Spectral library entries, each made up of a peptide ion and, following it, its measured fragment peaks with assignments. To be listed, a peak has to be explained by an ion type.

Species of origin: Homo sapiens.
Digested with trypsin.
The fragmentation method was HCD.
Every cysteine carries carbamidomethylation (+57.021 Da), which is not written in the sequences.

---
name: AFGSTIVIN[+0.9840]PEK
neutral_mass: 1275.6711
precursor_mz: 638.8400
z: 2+
msms:
  373.207: 100  # y_3
  191.118: 86  # a_2
  1058.564: 72  # y_10
  700.386: 69  # y_6
  120.081: 59  # immonium F
  185.164: 45  # int(IV-28)
  219.112: 37  # b_2
  488.235: 36  # y_4
  213.160: 32  # int(IV)
  601.323: 30  # y_5
  914.516: 27  # y_8
  1001.551: 23  # y_9
  276.134: 22  # b_3
  129.102: 20  # y_1-18
  147.113: 9  # y_1
  227.102: 9  # int(PE)
  215.140: 8  # int(TI)
  446.203: 7  # b_5-18
Reliability: 99%